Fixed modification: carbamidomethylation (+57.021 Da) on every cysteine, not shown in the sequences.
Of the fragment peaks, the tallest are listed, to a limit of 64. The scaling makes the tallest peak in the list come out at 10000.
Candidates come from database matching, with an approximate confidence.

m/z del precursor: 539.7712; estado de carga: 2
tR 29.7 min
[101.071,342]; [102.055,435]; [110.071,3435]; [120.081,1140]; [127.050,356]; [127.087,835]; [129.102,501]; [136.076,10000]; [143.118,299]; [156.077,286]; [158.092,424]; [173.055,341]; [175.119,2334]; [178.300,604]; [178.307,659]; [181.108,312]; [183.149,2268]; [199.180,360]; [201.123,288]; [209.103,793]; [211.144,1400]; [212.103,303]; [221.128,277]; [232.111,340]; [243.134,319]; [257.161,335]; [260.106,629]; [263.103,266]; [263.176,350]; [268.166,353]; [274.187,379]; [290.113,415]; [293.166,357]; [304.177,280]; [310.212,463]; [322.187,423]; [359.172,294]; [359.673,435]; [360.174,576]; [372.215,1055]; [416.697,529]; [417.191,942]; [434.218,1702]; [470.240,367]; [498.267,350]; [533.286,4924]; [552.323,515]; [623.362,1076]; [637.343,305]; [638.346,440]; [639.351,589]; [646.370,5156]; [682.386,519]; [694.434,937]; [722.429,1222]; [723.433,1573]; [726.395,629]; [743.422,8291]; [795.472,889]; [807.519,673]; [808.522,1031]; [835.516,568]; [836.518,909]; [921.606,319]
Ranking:
#1 GDYPLVCVR (99%)
Modified residues: only the fixed ones | Formula: C47H75N13O14S | Calculated monoisotopic mass: 1077.5277 Da | Intensity explained: 61% | Cleavages seen: 7 of 8 | Source protein: Pyruvate kinase (O3P69_019659, A0AAW0SXD5) | Order not fixed by the main ion series: G1-D2
Peak assignments: 175.12 (y1), 274.19 (y2), 434.22 (y3), 533.29 (y4), 646.37 (y5), 743.42 (y6), 372.22 (y6^2), 173.06 (b2), 158.09 (y1-NH3), 257.16 (y2-NH3), 417.19 (y3-NH3), 726.40 (y6-NH3), 183.15 (internal-PL-CO), 211.14 (internal-PL), 232.11 (internal-VC-CO), 260.11 (internal-VC), 310.21 (internal-PLV), 359.17 (internal-VCV), 470.24 (internal-PLVC), 136.08 (Imm-Y)

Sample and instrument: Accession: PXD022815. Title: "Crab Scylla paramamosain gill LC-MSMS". This sample is of Scylla paramamosain origin. enzyme=trypsin. Data were collected with HCD fragmentation on Orbitrap Fusion Lumos.